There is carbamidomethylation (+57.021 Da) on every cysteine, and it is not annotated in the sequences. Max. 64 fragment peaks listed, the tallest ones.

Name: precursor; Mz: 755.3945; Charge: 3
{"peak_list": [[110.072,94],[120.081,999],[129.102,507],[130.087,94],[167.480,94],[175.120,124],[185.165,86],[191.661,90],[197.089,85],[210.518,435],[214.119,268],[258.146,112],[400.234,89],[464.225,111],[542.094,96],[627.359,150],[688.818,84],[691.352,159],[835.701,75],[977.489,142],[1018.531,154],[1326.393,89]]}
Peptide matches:
  SGLKPSDVSFIGVGASAGAVAAM(+15.99)R | 0.90
Mods: oxidation on M23
Calculated mass: 2263.1631 Da
Precursor mass error: -0.6 ppm
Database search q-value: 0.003
Source protein: ABC-type transporter, periplasmic component (H16_A2383, Q0K943)
Protein's organism: Cupriavidus necator
Annotated peaks: 120.081: imm. F; 175.120: y1; 214.119: internal GVG; 258.146: b3; 400.234: y4-64; 464.225: y4; 627.359: y7-64; 691.352: y7; 977.489: y11; 1018.531: b10

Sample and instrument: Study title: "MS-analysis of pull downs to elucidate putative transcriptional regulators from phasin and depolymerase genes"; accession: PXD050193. The biological source of the sample is Cupriavidus necator H16. Sample details: strain: Re2058/pCB113 (derived from H16); material: promoter pull-down eluate from crude protein extract; medium: mineral salts medium with canola oil and urea; treatment: promoter DNA pull-down. Cleavage enzyme: trypsin. Instrument = Q Exactive HF. Where isotope peaks gave a fragment's charge, it was converted to its singly charged m/z.